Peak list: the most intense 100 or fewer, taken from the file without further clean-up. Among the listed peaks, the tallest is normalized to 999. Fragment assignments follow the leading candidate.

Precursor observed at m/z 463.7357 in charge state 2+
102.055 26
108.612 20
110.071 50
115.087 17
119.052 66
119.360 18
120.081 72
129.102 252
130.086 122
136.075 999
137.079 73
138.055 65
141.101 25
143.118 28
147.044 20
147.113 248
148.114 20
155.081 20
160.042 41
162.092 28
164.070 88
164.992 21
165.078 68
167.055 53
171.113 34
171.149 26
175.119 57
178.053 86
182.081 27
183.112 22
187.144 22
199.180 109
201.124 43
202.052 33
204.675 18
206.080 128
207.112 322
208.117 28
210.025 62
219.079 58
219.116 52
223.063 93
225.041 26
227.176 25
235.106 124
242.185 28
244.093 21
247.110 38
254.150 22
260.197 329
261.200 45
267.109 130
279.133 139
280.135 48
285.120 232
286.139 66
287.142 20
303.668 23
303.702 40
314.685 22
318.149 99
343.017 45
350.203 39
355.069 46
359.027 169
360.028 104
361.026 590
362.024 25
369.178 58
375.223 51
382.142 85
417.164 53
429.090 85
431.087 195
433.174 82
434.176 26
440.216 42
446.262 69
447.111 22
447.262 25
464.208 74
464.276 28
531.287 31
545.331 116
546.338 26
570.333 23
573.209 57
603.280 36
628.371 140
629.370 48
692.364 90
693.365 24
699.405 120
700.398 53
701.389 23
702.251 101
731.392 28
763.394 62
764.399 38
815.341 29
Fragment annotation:
147.11,y1 +K
260.20,y2 +I
375.22,y3 +D
446.26,y4 +A
545.33,y5 +V
692.36,y6 +M[+15.9949]
763.39,y7 +A
235.11,b2 +YA
382.14,b3 +M[+15.9949]
129.10,y1-H2O
130.09,y1-NH3
242.19,y2-H2O
699.41,y7-CH4SO
603.28,b6-CH4SO
207.11,a2
286.14,internal VAD
318.15,internal AM[+15.9949]V
433.17,internal M[+15.9949]VAD
136.08,immonium Y
137.08,immonium Y iso1
148.11,y1 iso1
208.12,a2 iso1
261.20,y2 iso1
287.14,internal VAD iso1
434.18,internal M[+15.9949]VAD iso1
447.26,y4 iso1
546.34,y5 iso1
693.37,y6 iso1
764.40,y7 iso1
Leading candidate: YAM[+15.9949]VADIK, probability 99%
Modifications: oxidation on M3
Formula: C41H67N9O13S
Calculated mass: 925.4579 Da
Share of listed intensity explained: 45%
Bonds covered: 7 of 7
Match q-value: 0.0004
Neutral mass: 925.457 Da

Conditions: Peptides were produced with trypsin as the protease. The instrument was Q Exactive.